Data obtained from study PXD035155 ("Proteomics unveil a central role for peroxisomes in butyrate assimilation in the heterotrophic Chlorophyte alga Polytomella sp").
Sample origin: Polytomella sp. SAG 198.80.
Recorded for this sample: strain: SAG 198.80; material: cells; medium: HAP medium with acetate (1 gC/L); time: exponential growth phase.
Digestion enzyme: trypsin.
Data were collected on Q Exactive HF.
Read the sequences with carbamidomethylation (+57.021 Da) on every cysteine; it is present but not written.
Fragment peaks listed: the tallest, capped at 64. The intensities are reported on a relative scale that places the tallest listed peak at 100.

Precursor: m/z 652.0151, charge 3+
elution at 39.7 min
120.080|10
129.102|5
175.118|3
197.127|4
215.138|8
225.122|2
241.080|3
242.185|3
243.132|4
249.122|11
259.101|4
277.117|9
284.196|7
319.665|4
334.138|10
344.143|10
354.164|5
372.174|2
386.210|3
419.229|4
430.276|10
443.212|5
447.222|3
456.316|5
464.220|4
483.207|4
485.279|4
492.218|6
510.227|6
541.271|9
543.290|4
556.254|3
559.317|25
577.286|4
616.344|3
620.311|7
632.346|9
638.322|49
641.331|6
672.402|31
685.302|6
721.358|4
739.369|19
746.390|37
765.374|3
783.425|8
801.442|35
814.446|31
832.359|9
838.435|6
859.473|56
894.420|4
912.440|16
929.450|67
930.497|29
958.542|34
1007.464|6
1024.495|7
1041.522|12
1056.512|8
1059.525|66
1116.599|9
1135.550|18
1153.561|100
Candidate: FEGILLKPSMVTPGAEHK - 99%
PTMs: none
Elemental formula: C89H144N22O25S
Calculated monoisotopic mass: 1953.0394 Da
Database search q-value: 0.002
Measured neutral mass: 1953.023 Da
Termini: one end was not made by the enzyme
Peak assignments:
541.271	y(5)
638.322	y(6)
319.665	y(6) 2+
739.369	y(7)
838.435	y(8)
1056.512	y(10)
1153.561	y(11)
577.286	y(11) 2+
641.331	y(12) 2+
277.117	b(2)
334.138	b(3)
447.222	b(4)
1116.599	b(10)
129.102	y(1)-H2O
620.311	y(6)-H2O
721.358	y(7)-H2O
1135.550	y(11)-H2O
249.122	a(2)
419.229	a(4)
284.196	int(GIL)
492.218	int(PGAEH)
120.080	imm(F)